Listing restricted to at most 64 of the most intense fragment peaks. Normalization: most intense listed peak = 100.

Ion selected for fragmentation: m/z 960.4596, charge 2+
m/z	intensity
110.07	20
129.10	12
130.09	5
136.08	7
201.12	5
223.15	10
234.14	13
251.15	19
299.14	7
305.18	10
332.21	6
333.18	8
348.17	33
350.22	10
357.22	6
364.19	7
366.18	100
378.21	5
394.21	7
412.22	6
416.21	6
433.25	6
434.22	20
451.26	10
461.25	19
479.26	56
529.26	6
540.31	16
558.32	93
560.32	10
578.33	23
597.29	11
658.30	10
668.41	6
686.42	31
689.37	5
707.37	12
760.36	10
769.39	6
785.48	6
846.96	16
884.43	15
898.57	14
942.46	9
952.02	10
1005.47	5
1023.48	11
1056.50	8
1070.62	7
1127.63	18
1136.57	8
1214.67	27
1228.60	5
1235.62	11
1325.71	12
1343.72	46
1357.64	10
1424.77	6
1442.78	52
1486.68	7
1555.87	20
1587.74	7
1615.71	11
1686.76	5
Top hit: SRLPWEDTAATEEEASK (confidence 0.90)
Precursor mass error: +7.2 ppm | Share of listed intensity explained: 14% | Bonds covered: 9 of 16
Annotation:
110.07	20	none
129.10	12	y(1)-H2O
130.09	5	y(1)-NH3
136.08	7	none
201.12	5	none
223.15	10	none
234.14	13	y(2)
251.15	19	none
299.14	7	none
305.18	10	y(3)
332.21	6	none
333.18	8	none
348.17	33	none
350.22	10	none
357.22	6	b(3)
364.19	7	none
366.18	100	none
378.21	5	none
394.21	7	none
412.22	6	none
416.21	6	y(4)-H2O
433.25	6	none
434.22	20	y(4)
451.26	10	none
461.25	19	none
479.26	56	none
529.26	6	none
540.31	16	none
558.32	93	none
560.32	10	none
578.33	23	none
597.29	11	none
658.30	10	none
668.41	6	none
686.42	31	none
689.37	5	none
707.37	12	none
760.36	10	none
769.39	6	b(6)
785.48	6	none
846.96	16	none
884.43	15	b(7)
898.57	14	none
942.46	9	none
952.02	10	none
1005.47	5	none
1023.48	11	none
1056.50	8	b(9)
1070.62	7	none
1127.63	18	none
1136.57	8	none
1214.67	27	none
1228.60	5	b(11)
1235.62	11	none
1325.71	12	none
1343.72	46	none
1357.64	10	b(12)
1424.77	6	none
1442.78	52	none
1486.68	7	b(13)
1555.87	20	none
1587.74	7	none
1615.71	11	b(14)
1686.76	5	b(15)

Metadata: The digest was prepared with trypsin. Instrument and fragmentation method: Orbitrap Fusion Lumos, HCD.